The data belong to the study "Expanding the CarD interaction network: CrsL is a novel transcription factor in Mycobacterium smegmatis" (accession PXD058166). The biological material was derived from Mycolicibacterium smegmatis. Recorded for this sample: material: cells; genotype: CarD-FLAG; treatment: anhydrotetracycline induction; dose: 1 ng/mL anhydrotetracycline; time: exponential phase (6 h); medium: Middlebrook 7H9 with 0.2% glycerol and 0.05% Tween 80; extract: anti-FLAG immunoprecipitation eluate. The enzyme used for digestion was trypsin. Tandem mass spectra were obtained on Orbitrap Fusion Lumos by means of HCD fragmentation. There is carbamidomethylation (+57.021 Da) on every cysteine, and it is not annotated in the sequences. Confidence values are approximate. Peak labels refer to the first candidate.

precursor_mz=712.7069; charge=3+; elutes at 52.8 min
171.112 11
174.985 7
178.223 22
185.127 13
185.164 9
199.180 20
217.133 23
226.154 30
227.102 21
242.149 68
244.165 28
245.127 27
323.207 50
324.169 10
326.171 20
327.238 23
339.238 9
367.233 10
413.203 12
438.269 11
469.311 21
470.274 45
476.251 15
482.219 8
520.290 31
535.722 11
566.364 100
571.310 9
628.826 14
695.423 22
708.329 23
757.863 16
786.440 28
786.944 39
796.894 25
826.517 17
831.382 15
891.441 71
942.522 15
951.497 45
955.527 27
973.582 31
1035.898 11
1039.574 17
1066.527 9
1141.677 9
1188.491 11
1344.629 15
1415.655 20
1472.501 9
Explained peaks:
y17^2+	891.441
b3	242.149
y9	951.497
y2-17	245.127
y13^2+	708.329
y13	1415.655
y14^2+	757.863
y12	1344.629
y9^2+	476.251
b2	185.127
int(PGLVA)	438.269
int(PGLV)	367.233
y10	1066.527
y6-17	571.310
Assignment: LAGLPGLVADYDPEHGVAVSR
Assignment confidence: fairly confident
Other possibilities: none
Chemical formula: C95H150N26O30
Monoisotopic mass: 2135.1011 Da
Matched intensity: 31%